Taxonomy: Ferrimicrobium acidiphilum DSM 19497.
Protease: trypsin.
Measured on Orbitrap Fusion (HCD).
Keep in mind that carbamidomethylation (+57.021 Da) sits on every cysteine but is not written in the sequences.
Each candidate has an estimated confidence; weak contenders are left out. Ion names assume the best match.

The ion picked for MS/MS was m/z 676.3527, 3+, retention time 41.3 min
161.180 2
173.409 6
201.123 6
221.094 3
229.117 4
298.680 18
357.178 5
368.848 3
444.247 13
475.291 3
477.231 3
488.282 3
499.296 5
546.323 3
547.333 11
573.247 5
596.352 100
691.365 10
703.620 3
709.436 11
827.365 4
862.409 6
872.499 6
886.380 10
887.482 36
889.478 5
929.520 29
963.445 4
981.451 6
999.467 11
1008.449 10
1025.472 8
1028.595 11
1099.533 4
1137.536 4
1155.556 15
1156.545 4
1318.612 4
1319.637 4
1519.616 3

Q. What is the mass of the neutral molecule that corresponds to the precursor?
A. Subtract 1.00728 from the m/z and multiply the result by 3: 2026.036 Da.

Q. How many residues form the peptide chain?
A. Residue count: 19.

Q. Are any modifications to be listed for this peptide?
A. No.

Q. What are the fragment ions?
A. 596.352 is y6, 929.520 is y9, 298.680 is y6++, 1155.556 is b11, 999.467 is b9, 1028.595 is y10, 709.436 is y7, 886.380 is b8, 201.123 is a2, 872.499 is y8, 981.451 is b9-H2O, 357.178 is b3, 499.296 is y5, 573.247 is b5, 1318.612 is b12, 229.117 is b2, 1137.536 is b11-H2O, 221.094 is int GY

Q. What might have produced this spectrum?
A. DLQTDPESIVGYLPGPAVR (prob. 99%)

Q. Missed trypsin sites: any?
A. None present.

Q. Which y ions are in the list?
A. y5, y6, y7, y8, y9 and y10.

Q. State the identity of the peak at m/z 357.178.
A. The signal at m/z 357.178 corresponds to b3, namely the first 3 residues (DLQ), charge 1+.

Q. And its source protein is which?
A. Uncharacterized protein (FEAC_13880, A0A0D8FUV0), residues 275 to 293.